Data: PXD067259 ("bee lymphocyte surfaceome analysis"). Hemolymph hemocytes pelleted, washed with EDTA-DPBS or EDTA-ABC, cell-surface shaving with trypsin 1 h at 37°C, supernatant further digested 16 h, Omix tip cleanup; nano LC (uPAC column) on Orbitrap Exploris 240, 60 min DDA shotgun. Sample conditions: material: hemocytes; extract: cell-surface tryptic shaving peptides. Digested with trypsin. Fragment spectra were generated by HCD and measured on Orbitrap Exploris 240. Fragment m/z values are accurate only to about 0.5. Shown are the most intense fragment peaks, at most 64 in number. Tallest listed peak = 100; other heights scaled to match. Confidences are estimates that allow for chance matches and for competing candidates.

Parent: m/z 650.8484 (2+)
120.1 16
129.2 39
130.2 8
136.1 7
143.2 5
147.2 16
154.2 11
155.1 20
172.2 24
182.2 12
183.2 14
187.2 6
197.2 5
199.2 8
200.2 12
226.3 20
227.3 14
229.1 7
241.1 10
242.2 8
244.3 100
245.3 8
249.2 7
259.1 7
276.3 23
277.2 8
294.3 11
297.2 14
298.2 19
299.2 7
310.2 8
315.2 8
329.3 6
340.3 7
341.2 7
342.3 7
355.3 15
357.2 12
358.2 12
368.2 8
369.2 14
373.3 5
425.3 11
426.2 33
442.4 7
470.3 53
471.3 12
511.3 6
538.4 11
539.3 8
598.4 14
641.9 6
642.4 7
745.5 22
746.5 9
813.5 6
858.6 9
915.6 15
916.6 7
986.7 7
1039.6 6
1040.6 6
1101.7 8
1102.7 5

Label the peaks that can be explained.
147.2: y1, 244.3: y2, 373.3: y3, 470.3: y4, 598.4: y5, 745.5: y6, 858.6: y7, 915.6: y8, 986.7: y9, 1101.7: y10, 200.2: b2, 315.2: b3, 129.2: y1-H2O, 226.3: y2-H2O, 355.3: y3-H2O, 182.2: b2-H2O, 183.2: b2-NH3, 297.2: b3-H2O, 298.2: b3-NH3, 368.2: b4-H2O, 369.2: b4-NH3, 425.3: b5-H2O, 426.2: b5-NH3, 538.4: b6-H2O, 813.5: b8-H2O, 1039.6: b10-H2O, 1040.6: b10-NH3, 172.2: a2, 358.2: a4, 641.9: prec-H2O 2+, 120.1: immonium F, 471.3: y4 isotope, 746.5: y6 isotope, 916.6: y8 isotope, 1102.7: y10 isotope

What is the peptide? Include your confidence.
QADAGIFKPEPK
Confidence in the match: 99%

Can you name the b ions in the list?
b2 and b3.